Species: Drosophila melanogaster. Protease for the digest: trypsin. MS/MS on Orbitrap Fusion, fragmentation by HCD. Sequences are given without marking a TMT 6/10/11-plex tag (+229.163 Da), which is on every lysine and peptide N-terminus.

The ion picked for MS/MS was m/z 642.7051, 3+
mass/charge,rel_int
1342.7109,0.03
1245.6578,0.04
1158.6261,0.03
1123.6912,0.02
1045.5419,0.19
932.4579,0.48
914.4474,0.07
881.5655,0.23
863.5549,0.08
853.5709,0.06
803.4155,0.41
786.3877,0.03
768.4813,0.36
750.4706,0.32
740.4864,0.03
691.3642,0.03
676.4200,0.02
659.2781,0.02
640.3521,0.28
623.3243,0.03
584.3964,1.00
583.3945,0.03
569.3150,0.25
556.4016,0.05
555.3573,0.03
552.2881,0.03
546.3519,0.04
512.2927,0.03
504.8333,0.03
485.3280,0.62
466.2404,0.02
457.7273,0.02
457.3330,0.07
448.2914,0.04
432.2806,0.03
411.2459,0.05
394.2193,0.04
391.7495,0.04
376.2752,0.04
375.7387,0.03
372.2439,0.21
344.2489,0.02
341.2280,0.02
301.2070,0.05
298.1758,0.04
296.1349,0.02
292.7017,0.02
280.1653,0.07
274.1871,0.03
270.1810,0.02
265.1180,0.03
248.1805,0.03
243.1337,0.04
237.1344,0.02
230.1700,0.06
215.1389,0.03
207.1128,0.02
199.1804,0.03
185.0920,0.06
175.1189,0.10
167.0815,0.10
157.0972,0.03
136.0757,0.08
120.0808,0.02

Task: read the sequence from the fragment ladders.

Neutral mass 1925.093 Da (precursor m/z 642.7051, 3+).

y ladder, read from the C-terminal end, beginning with water plus a proton (19.018):
y1 175.1189: +156.1011 = R
y2 274.1871: +99.0682 = V
y3 411.2459: +137.0588 = H
y4 512.2927: +101.0468 = T
y5 569.3150: +57.0223 = G
y6 640.3521: +71.0371 = A
y7 803.4155: +163.0634 = Y
y8 932.4579: +129.0424 = E
y9 1045.5419: +113.0840 = L/I
y10 1158.6261: +113.0842 = L/I
y11 1245.6578: +87.0317 = S
y12 1342.7109: +97.0531 = P
From the final y ion to the whole peptide (MH+): 583.39 = unidentified residues

b series from the N-terminal end, starting value H+ (1.007):
b1 301.2070: +300.1997 = A with the terminal +229.16
b2 372.2439: +71.0369 = A
b3 485.3280: +113.0841 = L/I
b4 584.3964: +99.0684 = V
b6 768.4813: +184.0849 = a gap that could be P + S
b7 881.5655: +113.0842 = L/I
b9 1123.6912: +242.1257 = a gap that could be E + L/I

Record: peptide AAIVPSLIEYAGTHVR, matched; mass 1925.094 Da, calculated. The masses do not tell L from I, so that choice is not read from the ladders.

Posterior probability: 99%
Ion assignments:
136.0757 Imm-Y
157.0972 int. PS-CO
167.0815 int. PS-H2O
175.1189 y1
185.0920 int. PS
215.1389 int. IE-CO
230.1700 intact tag
237.1344 int. HV
243.1337 int. IE
274.1871 y2
280.1653 int. PSL-H2O
296.1349 int. GTH
298.1758 int. PSL
301.2070 b1
344.2489 a2
372.2439 b2
394.2193 y3-NH3
411.2459 y3
457.3330 a3
457.7273 y8-H2O²⁺
485.3280 b3
512.2927 y4
552.2881 y5-NH3
556.4016 a4
569.3150 y5
584.3964 b4
640.3521 y6
740.4864 a6
750.4706 b6-H2O
768.4813 b6
786.3877 y7-NH3
803.4155 y7
853.5709 a7
863.5549 b7-H2O
881.5655 b7
914.4474 y8-H2O
932.4579 y8
1045.5419 y9
1123.6912 b9
1158.6261 y10
1245.6578 y11
1342.7109 y12